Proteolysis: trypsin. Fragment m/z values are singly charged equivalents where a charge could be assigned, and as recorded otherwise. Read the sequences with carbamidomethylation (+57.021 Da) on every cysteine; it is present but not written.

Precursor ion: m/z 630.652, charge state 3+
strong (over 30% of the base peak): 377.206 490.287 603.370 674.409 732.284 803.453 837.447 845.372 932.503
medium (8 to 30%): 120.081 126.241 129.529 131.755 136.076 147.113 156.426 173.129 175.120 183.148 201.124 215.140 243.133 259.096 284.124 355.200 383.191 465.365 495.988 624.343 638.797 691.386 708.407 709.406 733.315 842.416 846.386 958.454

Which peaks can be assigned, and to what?
147.113: y1 +K, 377.206: y3 +TE, 490.287: y4 +I, 603.370: y5 +L, 674.409: y6 +A, 803.453: y7 +E, 932.503: y8 +E, 732.284: b6, 845.372: b7 +L, 958.454: b8 +L, 215.140: internal-IT, 243.133: internal-EL

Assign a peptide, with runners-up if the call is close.
M(ox)PTQEELLEEALITEK, probability 0.99

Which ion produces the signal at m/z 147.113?
m/z: 147.113 | Ion: y1 | Description: the last residue (K), charge 1+